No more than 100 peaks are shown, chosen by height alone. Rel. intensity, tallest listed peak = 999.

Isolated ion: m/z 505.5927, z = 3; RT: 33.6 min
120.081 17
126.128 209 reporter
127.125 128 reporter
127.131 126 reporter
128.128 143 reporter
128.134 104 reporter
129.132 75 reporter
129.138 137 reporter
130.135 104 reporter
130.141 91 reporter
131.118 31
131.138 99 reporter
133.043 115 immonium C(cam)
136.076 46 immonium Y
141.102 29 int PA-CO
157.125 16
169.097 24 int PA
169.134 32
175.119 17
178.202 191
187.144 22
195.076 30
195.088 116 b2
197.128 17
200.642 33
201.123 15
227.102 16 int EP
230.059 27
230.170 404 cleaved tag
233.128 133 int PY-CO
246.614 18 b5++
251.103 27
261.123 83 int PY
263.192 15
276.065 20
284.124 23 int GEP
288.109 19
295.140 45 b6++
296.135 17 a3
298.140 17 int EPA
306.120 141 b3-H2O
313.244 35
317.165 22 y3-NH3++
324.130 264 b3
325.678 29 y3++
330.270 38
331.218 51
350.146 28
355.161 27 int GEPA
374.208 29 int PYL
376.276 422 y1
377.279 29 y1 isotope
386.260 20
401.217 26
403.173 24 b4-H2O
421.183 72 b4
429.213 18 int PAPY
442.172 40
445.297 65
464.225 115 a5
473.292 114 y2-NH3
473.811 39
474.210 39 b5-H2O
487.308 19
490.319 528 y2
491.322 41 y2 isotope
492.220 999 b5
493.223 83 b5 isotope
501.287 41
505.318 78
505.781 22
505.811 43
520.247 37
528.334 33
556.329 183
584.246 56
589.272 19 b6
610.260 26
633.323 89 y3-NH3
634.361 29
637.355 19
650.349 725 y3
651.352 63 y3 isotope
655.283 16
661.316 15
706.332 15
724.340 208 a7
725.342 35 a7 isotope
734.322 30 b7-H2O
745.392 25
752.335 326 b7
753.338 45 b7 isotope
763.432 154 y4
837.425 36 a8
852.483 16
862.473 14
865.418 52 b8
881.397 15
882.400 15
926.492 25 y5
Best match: HGEPAPYLC[Carbamidomethyl]NK[TMT6plex]
Match confidence: 0.99
Mods: carbamidomethylation on C9 and a TMT 6/10/11-plex tag on K11 | Precursor error: +0.8 ppm | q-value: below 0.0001 | From protein: Protein-tyrosine sulfotransferase 1 (Tpst1, O70281) | Residues: 149-159 | Species: Mus musculus | Residues the ladder does not order: H1-G2

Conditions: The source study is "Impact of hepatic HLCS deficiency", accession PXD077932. The origin of the sample is Mus musculus. Sample conditions: run type: fraction series; material: liver; genotype: Hlcs floxed; time: 24 h fasted; tmt mix: eGFP-injected control and iCre-injected Hlcs liver knockout; fraction: 23. The peptides result from digestion with trypsin. Precursors were fragmented using HCD; instrument: Orbitrap Fusion Lumos.